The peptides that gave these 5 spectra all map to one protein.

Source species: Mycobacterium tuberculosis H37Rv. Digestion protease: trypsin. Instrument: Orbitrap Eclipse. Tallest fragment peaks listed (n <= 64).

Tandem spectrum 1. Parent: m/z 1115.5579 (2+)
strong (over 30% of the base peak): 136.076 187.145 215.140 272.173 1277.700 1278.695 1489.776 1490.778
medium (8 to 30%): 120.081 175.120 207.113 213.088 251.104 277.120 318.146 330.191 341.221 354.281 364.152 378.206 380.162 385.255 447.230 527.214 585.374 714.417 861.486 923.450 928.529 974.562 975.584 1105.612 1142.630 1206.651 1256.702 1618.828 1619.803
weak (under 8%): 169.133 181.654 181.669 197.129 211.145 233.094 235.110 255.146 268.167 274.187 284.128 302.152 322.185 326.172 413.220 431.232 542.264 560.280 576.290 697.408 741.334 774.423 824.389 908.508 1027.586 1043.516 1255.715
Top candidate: TLYSFEPDATMLFESLLPR - secure
Interpreted peaks: 175.120 y1, 272.173 y2, 385.255 y3, 585.374 y5, 714.417 y6, 861.486 y7, 974.562 y8, 1105.612 y9, 1206.651 y10, 1277.700 y11, 1489.776 y13, 1618.828 y14, 215.140 b2, 378.206 b3, 255.146 y2-17, 197.129 b2-18, 447.230 b4-18, 187.145 a2, 207.113 int SF-28, 211.145 int LP, 213.088 int PD, 233.094 int TM, 235.110 int SF, 251.104 int YS, 277.120 int FE, 284.128 int PDA, 364.152 int SFE, 527.214 int YSFE, 120.081 immonium F, 136.076 immonium Y, 1278.695 y11+i, 1490.778 y13+i

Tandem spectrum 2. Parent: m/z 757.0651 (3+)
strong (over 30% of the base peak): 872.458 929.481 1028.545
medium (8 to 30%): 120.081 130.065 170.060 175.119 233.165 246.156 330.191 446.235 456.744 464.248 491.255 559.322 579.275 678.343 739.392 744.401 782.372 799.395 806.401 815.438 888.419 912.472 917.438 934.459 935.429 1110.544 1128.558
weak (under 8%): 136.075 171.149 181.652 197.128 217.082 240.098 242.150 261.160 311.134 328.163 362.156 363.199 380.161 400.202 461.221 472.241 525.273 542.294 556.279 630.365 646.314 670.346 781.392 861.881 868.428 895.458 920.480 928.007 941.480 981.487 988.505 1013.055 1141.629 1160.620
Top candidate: QAQITQEISEIVGGANALAEAR - secure
Interpreted peaks: 175.119 y1, 246.156 y2, 446.235 y4, 559.322 y5, 744.401 y7, 815.438 y8, 872.458 y9, 929.481 y10, 1028.545 y11, 1141.629 y12, 328.163 b3, 542.294 b5, 670.346 b6, 799.395 b7, 912.472 b8, 1128.558 b10, 311.134 b3-17, 525.273 b5-17, 781.392 b7-18, 782.372 b7-17, 895.458 b8-17, 1110.544 b10-18, 217.082 int SE, 242.150 int QI, 472.241 int ITQE

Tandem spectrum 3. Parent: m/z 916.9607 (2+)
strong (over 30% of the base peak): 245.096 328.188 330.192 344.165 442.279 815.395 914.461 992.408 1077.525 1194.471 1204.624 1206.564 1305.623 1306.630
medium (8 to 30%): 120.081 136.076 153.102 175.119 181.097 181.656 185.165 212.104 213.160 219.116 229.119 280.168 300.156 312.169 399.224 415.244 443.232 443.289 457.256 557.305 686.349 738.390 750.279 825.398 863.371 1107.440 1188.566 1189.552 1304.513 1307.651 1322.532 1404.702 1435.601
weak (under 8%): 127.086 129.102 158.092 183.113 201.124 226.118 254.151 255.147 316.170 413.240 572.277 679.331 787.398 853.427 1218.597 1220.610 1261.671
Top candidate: IAPM(+15.99)VVEYVEEDIGPR - secure
Interpreted peaks: 175.119 y1, 442.279 y4, 557.305 y5, 686.349 y6, 815.395 y7, 914.461 y8, 1077.525 y9, 1206.564 y10, 1305.623 y11, 1404.702 y12, 158.092 y1-17, 255.147 y2-17, 312.169 y3-17, 1188.566 y10-18, 1189.552 y10-17, 738.390 b7-18, 328.188 int VVE, 344.165 int PM(+15.99)V, 443.232 int PM(+15.99)VV, 572.277 int PM(+15.99)VVE, 136.076 immonium Y, 1306.630 y11+i

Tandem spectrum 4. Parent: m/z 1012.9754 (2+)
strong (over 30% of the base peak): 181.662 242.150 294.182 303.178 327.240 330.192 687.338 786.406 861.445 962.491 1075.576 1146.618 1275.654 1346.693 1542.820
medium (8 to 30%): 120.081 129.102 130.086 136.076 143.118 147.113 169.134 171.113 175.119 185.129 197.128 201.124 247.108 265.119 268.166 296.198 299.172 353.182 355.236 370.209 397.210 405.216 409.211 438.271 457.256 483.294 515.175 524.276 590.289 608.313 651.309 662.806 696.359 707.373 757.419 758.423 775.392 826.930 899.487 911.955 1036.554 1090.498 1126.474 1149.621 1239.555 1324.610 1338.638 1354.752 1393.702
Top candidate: SDSGEGVDELHIVYTEFK - secure
Interpreted peaks: 147.113 y1, 294.182 y2, 524.276 y4, 687.338 y5, 786.406 y6, 899.487 y7, 1036.554 y8, 1149.621 y9, 1393.702 y11, 775.392 y13^2, 911.955 y16^2, 1126.474 b11, 1239.555 b12, 1338.638 b13, 129.102 y1-18, 130.086 y1-17, 405.216 y3-18, 515.175 b6-18, 120.081 immonium F, 136.076 immonium Y
Probably mixed in: LAGLQPVAEALTGTIATDQR, 2+, precursor 1013.05. Ions: 175.119 y1, 185.129 b2, 242.150 b3, 303.178 y2, 355.236 b4, 483.294 b5, 590.289 y5, 861.445 y8, 962.491 y9, 1075.576 y10, 1146.618 y11, 1275.654 y12, 1346.693 y13, 1542.820 y15

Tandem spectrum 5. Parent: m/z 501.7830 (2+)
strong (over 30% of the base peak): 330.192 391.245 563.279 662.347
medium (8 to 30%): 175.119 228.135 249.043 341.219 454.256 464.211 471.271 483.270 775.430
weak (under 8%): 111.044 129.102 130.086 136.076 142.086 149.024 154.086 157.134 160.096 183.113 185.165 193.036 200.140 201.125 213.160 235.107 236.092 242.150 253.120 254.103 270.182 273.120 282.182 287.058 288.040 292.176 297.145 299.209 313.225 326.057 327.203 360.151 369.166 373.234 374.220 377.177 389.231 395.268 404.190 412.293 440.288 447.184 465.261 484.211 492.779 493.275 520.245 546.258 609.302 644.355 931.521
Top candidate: AGVLVVSSDR - secure
Interpreted peaks: 175.119 y1, 377.177 y3, 464.211 y4, 563.279 y5, 662.347 y6, 775.430 y7, 931.521 y9, 228.135 b3, 341.219 b4, 440.288 b5, 273.120 y2-17, 360.151 y3-17, 447.184 y4-17, 546.258 y5-17, 200.140 a3, 313.225 a4, 412.293 a5, 492.779 parent-18^2, 493.275 parent-17^2, 270.182 int GVL

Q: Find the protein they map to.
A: ATP synthase gamma chain (atpG, P9WPU9).

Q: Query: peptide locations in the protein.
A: AGVLVVSSDR (77-86), SDSGEGVDELHIVYTEFK (173-190), IAPMVVEYVEEDIGPR (202-217), TLYSFEPDATMLFESLLPR (218-236), QAQITQEISEIVGGANALAEAR (284-305).

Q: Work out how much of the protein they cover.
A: 28% of the sequence (85 out of 305 residues).